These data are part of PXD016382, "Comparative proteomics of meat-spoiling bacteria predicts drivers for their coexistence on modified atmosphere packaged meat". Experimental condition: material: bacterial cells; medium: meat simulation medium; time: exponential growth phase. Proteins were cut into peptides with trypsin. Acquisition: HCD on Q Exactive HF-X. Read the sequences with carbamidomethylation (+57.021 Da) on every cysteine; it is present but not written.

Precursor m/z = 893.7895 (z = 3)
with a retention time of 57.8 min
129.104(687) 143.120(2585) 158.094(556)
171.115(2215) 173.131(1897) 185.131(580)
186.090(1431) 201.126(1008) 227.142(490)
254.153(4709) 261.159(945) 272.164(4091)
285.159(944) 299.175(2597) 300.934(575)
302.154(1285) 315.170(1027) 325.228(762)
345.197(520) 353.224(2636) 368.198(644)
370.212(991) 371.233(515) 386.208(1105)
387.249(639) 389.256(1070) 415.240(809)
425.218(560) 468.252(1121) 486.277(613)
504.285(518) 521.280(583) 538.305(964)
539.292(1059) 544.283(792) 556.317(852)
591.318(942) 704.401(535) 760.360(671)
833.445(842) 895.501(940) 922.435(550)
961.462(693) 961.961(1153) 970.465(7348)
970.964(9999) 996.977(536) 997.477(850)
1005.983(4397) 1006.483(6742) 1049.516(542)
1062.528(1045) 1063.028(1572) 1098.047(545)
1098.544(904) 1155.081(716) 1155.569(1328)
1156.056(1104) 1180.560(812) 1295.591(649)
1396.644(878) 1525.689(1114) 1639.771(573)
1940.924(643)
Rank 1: GITVNAIAPGFIETDMTDELSDKNK
Confidence in the match: 99%
PTMs: none
Molecular formula: C115H187N29O42S
Bond coverage: 18 of 24
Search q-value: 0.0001
Ion assignments: 970.96 y17(2+) M+1, 970.47 y17(2+), 1006.48 y18(2+) M+1, 254.15 b3-H2O, 1005.98 y18(2+), 272.16 b3, 353.22 b4-H2O, 299.18 int(NAI), 143.12 a2, 171.12 b2, 173.13 int(TV-CO), 1063.03 y19(2+) M+1, 186.09 int(NA), 302.15 int(PGF), 961.96 y17-H2O(2+) M+1, 468.25 b5-NH3, 1525.69 y13, 386.21 int(TVNA), 389.26 y3, 539.29 b6-NH3, 1062.53 y19(2+), 315.17 int(TVN), 201.13 int(TV), 370.21 int(NAIA), 538.31 b6-H2O, 261.16 y2, 285.16 int(VNA), 591.32 y5, 1098.54 y20(2+) M+1, 1396.64 y12, 556.32 b6, 997.48 y18-NH3(2+), 833.45 y7, 1180.56 y10, 415.24 int(PGFI), 544.28 int(PGFIE), 961.46 y17-H2O(2+), 129.10 y1-H2O, 1295.59 y11, 486.28 y4-H2O, 185.13 int(AI), 158.09 int(NA-CO), 1098.05 y20(2+), 1049.52 y9, 996.98 y18-H2O(2+), 704.40 y6, 504.29 y4, 371.23 b4